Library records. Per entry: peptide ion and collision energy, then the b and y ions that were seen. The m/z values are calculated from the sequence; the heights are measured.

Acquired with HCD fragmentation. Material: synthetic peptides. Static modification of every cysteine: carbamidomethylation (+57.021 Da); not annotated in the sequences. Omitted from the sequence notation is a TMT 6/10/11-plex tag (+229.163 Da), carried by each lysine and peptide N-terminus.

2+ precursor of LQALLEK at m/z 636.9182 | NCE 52
BEGIN PEAKS
[343.25,100] [b1]
[376.28,35] [y1]
[471.31,86] [b2]
[505.32,12] [y2]
[542.35,38] [b3]
[618.40,6] [y3]
[655.43,10] [b4]
[731.49,2] [y4]
[768.52,1] [b5]
END PEAKS

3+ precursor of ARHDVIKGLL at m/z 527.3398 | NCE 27
BEGIN PEAKS
[132.10,3] [y1]
[229.16,7] [b2++]
[297.69,15] [b3++]
[355.20,100] [b4++]
[404.73,12] [b5++]
[457.31,6] [b2]
[461.28,11] [b6++]
[562.36,8] [y8++]
[659.47,6] [y4]
[772.55,7] [y5]
[871.62,24] [y6]
[986.64,5] [y7]
END PEAKS

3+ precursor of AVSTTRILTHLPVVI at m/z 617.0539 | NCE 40
BEGIN PEAKS
[132.10,2] [y1]
[231.17,9] [y2]
[301.21,5] [b1]
[400.28,3] [b2]
[423.26,5] [b6++]
[427.29,3] [y4]
[479.80,2] [b7++]
[487.31,1] [b3]
[536.34,6] [b8++]
[586.86,52] [b9++]
[588.36,1] [b4]
[655.39,100] [b10++]
[711.94,30] [b11++]
[760.46,2] [b12++]
[810.00,1] [b13++]
[845.50,1] [b6]
[1172.72,2] [b9]
END PEAKS

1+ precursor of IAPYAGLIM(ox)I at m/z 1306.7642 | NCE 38
BEGIN PEAKS
[279.14,7] [y2]
[343.25,83] [b1]
[392.22,1] [y3]
[414.29,100] [b2]
[511.34,9] [b3]
[674.41,27] [b4]
[745.44,21] [b5]
[802.47,40] [b6]
[915.55,26] [b7]
[1028.63,9] [b8]
END PEAKS

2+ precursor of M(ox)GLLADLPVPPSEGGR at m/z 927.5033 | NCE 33
BEGIN PEAKS
[175.12,13] [y1]
[289.16,35] [y3]
[377.21,14] [b1]
[418.20,5] [y4]
[434.23,6] [b2]
[505.24,3] [y5]
[547.31,16] [b3]
[602.29,11] [y6]
[660.40,15] [b4]
[699.34,94] [y7]
[731.43,8] [b5]
[798.41,6] [y8]
[846.46,45] [b6]
[959.54,17] [b7]
[1008.55,100] [y10]
[1056.60,2] [b8]
[1123.57,12] [y11]
[1155.66,14] [b9]
[1194.61,12] [y12]
[1307.70,11] [y13]
[1420.78,3] [y14]
[1477.80,6] [y15]
END PEAKS

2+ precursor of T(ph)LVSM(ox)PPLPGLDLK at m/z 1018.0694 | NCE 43
BEGIN PEAKS
[376.28,55] [y1]
[411.18,28] [b1]
[489.36,80] [y2]
[589.87,11] [y9++]
[604.39,16] [y3]
[623.34,10] [b3]
[717.47,7] [y4]
[774.49,6] [y5]
[857.40,4] [b5]
[871.55,100] [y6]
[984.63,9] [y7]
[1081.68,16] [y8]
[1178.73,24] [y9]
END PEAKS

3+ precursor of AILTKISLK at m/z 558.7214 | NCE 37
BEGIN PEAKS
[301.21,83] [b1]
[376.28,100] [y1]
[414.29,67] [b2]
[489.36,50] [y2]
[493.34,67] [b5++]
[523.87,17] [y5++]
[527.38,50] [b3]
[549.89,50] [b6++]
[574.39,50] [y6++]
[576.39,100] [y3]
[593.40,67] [b7++]
[630.94,83] [y7++]
[649.94,33] [b8++]
[687.48,67] [y8++]
[689.48,50] [y4]
END PEAKS

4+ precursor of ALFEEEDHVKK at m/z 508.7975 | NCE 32
BEGIN PEAKS
[301.21,8] [b1]
[323.89,61] [y4+++]
[362.23,30] [y5+++]
[367.27,88] [y2++]
[376.28,13] [y1]
[405.25,21] [y6+++]
[414.29,46] [b2]
[416.80,100] [y3++]
[448.26,28] [y7+++]
[485.33,83] [y4++]
[491.28,8] [y8+++]
[540.30,6] [y9+++]
[542.85,69] [y5++]
[552.97,7] [b10+++]
[561.36,55] [b3]
[577.99,4] [y10+++]
[600.79,29] [b8++]
[607.37,50] [y6++]
[650.32,7] [b9++]
[671.89,38] [y7++]
[690.40,65] [b4]
[733.53,2] [y2]
[736.41,15] [y8++]
[809.95,7] [y9++]
[819.45,43] [b5]
[948.49,17] [b6]
[1063.51,42] [b7]
END PEAKS